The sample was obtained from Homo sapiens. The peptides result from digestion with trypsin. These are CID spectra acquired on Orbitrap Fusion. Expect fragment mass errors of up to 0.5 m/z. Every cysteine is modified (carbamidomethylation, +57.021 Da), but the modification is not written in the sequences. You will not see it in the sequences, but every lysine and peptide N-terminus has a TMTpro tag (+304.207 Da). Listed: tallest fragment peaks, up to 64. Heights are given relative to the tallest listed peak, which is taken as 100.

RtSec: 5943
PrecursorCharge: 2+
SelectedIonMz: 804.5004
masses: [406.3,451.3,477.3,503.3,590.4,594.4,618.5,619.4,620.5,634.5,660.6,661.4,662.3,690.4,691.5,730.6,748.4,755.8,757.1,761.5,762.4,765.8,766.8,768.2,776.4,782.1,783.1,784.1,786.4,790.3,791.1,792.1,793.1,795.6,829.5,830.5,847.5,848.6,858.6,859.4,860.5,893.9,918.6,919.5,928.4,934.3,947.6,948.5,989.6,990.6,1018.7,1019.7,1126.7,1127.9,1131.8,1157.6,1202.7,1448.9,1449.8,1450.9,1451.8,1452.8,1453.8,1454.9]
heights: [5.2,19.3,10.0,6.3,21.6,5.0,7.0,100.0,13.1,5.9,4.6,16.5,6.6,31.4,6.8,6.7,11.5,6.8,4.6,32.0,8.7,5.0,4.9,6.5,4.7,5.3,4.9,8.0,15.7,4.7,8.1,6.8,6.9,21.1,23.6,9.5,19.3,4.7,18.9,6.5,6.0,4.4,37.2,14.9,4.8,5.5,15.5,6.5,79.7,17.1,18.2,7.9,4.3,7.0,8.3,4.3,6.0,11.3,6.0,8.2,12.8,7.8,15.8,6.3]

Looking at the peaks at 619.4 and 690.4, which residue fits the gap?
The gap equals 71.0 and corresponds to alanine (A), which has a residue mass of 71.0.

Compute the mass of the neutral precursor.
Neutral mass = 2 × (m/z − 1.00728) = 1606.986 Da.

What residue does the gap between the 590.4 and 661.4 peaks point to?
The interval measures 71.0 and matches alanine (A), residue mass 71.0.

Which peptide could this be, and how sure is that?
TALASVAAPAK (prob. 0.99)

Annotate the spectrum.
b1	406.3
y1	451.3
b2	477.3
b3	590.4
y3	619.4
y3 13C	620.5
b4	661.4
b4 13C	662.3
y4	690.4
y4 13C	691.5
b5-H2O	730.6
b5	748.4
y5	761.5
y5 13C	762.4
precursor-H2O(2+)	795.6
b6-H2O	829.5
b6-H2O 13C	830.5
b6	847.5
b6 13C	848.6
b7	918.6
b7 13C	919.5
y7	947.6
y7 13C	948.5
b8	989.6
b8 13C	990.6
y8	1018.7
y8 13C	1019.7
y9	1131.8
b10	1157.6
y10	1202.7

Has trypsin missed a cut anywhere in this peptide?
Missed cleavages: none.